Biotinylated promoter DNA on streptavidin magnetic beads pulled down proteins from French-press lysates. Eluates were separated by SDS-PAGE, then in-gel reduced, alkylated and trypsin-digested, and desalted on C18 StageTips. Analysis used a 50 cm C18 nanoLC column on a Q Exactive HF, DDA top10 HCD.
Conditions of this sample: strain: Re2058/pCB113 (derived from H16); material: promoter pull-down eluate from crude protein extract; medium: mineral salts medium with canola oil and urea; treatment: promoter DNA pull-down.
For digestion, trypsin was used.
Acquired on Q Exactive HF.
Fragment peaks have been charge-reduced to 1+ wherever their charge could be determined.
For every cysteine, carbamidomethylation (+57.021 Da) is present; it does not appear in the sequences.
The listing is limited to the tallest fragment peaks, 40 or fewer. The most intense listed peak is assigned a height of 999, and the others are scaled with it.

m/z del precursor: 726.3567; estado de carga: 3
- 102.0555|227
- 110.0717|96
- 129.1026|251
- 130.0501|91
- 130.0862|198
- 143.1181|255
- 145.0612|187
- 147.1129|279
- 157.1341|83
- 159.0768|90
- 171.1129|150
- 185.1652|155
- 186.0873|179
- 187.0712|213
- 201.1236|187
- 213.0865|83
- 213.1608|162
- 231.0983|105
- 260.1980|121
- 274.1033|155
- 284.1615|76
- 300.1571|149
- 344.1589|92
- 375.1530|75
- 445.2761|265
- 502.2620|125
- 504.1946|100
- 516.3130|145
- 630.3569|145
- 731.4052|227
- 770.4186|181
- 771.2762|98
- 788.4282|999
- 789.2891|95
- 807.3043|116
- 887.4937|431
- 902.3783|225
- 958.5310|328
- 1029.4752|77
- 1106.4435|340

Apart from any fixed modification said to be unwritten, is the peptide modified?
Modifications to report: none.

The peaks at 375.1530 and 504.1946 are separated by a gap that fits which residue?
Measured gap 129.0416 versus residue mass 129.0426: a match to glutamate (E).

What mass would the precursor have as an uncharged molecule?
That works out to 2176.048 Da: (m/z − 1.00728) × 3.

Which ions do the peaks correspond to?
y_1 +K 147.1129
y_2 +I 260.1980
y_4 +GQ 445.2761
y_5 +A 516.3130
y_6 +N 630.3569
y_7 +T 731.4052
y_8 +G 788.4282
y_9 +V 887.4937
y_10 +A 958.5310
b_2 +SG 145.0612
b_3 +E 274.1033
b_4 +T 375.1530
b_5 +E 504.1946
b_8 +DST 807.3043
b_11 +IAD 1106.4435
y_1-H2O 129.1026
y_1-NH3 130.0862
y_8-H2O 770.4186
b_8-H2O 789.2891
b_9-H2O 902.3783
internal AV-CO 143.1181
internal GT 159.0768
internal AV 171.1129
internal NA 186.0873
internal GE 187.0712
internal ET-H2O 213.0865
internal ET 231.0983
internal IAD 300.1571
internal GTNA 344.1589
imm E 102.0555

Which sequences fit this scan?
SGETEDSTIADIAVGTNAGQIK
Match confidence: high, 99%
Other contenders: none

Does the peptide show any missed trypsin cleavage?
There are none.

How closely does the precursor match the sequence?
That is an error of -0.6 ppm, since the calculated m/z is 726.3571.